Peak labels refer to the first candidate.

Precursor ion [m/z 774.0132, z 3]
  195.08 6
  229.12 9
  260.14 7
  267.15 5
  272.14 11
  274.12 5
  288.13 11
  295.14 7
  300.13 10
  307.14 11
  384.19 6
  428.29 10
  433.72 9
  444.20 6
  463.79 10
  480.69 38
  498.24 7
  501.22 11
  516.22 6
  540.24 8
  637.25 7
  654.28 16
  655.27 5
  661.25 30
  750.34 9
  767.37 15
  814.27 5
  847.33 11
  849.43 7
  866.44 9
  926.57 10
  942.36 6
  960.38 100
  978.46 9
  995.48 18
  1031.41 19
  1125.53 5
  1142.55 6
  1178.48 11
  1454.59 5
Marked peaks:
y2 +C[Carbamidomethyl]K 307.14
y3 +H 444.20
y4 +G 501.22
y5 +C[Carbamidomethyl] 661.25
y6 +W 847.33
y7 +P[Oxidation] 960.38
y7(2+) 480.69
y8 +A 1031.41
y8(2+) 516.22
y9 +F 1178.48
y11 +EF 1454.59
b6 654.28
b7 +L 767.37
b8 +V 866.44
b9 +E 995.48
b10 +F 1142.55
b2-NH3 195.08
b6-NH3 637.25
b7-NH3 750.34
b9-NH3 978.46
b10-NH3 1125.53
internal VE 229.12
internal FF-CO 267.15
internal P[Oxidation]W-CO 272.14
internal FF 295.14
internal P[Oxidation]W 300.13
internal PDNNV 540.24
internal P[Oxidation]WC[Carbamidomethyl]GHC[Carbamidomethyl] 814.27
Match: NPDNNVLVEFFAP[Oxidation]WC[Carbamidomethyl]GHC[Carbamidomethyl]K (strong)
Mods: oxidation on P13, carbamidomethylation on C15 and carbamidomethylation on C18
Precursor mass error: -1.0 ppm
Backbone bonds with an ion: 12 of 18
Protein match: protein disulfide-isomerase (NEMVEDRAFT_v1g239368, A7RMG9)
Residues the ladder does not order: N1-V6, C18-K19

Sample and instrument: Sampled organism(s): Nematostella vectensis. Proteolysis: trypsin. Measured on Q Exactive (HCD).